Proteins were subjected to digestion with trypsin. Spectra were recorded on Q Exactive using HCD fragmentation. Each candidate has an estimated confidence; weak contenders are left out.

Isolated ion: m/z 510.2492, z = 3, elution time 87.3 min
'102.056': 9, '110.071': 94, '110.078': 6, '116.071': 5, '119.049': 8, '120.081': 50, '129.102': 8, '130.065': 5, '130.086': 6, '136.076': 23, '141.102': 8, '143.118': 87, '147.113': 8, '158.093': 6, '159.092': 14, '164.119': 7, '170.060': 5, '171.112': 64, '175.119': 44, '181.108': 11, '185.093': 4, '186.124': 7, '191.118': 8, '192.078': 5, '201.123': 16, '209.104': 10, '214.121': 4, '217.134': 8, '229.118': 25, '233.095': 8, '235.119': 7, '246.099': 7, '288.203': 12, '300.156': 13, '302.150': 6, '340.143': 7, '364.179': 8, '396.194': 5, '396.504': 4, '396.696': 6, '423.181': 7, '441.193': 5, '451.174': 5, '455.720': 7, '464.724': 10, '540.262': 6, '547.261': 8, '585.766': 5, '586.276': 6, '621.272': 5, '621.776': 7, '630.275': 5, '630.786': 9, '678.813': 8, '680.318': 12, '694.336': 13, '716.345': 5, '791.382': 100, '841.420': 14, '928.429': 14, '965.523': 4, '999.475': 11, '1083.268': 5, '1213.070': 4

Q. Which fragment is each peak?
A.
- 102.06: imm. E
- 110.07: imm. H
- 120.08: imm. F
- 143.12: a2
- 158.09: y1-NH3
- 159.09: imm. W
- 171.11: b2
- 175.12: y1
- 181.11: internal AH-CO
- 201.12: internal VE-CO
- 209.10: internal AH
- 229.12: internal VE
- 235.12: internal HP
- 300.16: internal AVE
- 302.15: internal PFG
- 340.14: internal MAH
- 396.19: y6(2+)
- 455.72: y7-H2O(2+)
- 464.72: y7(2+)
- 547.26: y4
- 621.27: y10-H2O(2+)
- 621.78: y10-NH3(2+)
- 694.34: y5
- 791.38: y6
- 999.48: y8

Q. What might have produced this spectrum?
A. VAVEMAHPFGWER [99%]